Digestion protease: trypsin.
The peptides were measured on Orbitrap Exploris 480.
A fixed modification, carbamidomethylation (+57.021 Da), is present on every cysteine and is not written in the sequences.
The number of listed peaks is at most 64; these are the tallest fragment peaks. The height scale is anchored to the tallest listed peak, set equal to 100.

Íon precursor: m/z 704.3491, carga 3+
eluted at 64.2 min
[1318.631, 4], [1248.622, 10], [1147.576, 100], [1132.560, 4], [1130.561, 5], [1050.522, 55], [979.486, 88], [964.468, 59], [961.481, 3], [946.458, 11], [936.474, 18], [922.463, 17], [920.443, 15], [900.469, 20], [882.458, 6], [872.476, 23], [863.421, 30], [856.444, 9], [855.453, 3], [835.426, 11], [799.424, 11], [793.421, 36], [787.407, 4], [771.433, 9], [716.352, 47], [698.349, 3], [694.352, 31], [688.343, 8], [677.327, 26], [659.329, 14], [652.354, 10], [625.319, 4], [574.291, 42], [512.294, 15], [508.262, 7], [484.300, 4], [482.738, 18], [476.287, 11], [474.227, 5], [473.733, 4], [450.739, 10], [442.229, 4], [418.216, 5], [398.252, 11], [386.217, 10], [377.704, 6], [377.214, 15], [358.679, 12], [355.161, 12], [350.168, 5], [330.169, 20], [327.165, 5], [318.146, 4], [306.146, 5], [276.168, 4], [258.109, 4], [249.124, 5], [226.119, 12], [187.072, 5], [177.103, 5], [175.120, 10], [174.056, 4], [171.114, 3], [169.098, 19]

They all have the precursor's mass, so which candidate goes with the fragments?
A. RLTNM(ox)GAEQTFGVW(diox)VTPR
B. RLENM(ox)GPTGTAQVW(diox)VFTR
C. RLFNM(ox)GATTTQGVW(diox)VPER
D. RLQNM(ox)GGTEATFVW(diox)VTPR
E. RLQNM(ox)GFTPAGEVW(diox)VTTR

Chosen: E (RLQNM(ox)GFTPAGEVW(diox)VTTR). Matching the b and y ions to the spectrum gives 2 for A, 2 for B, 1 for C, 9 for D and 24 for E.

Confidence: strong, 90%
Fragment annotation:
ion	m/z
int(PA)	169.098
y1	175.120
int(GE)	187.072
int(PAG)	226.119
int(FT)	249.124
int(AGE)	258.109
y2	276.168
int(GFT)	306.146
int(VW(diox))	318.146
int(TPAG)	327.165
b5++	330.169
b6-NH3++	350.168
int(PAGE)	355.161
b6++	358.679
y3	377.214
b3	398.252
b8-H2O++	473.733
b8-NH3++	474.227
y4	476.287
b8++	482.738
a4	484.300
b4	512.294
y10++	574.291
b6-CH4SO	652.354
b5	659.329
y5-NH3	677.327
y5	694.352
y12++	698.349
b6	716.352
y6	793.421
b7-CH4SO	799.424
a7	835.426
b7	863.421
b8-CH4SO	900.469
y7	922.463
a8	936.474
b8-H2O	946.458
y8-H2O	961.481
b8	964.468
y8	979.486
y9	1050.522
b10	1132.560
y10	1147.576
y11	1248.622
b12	1318.631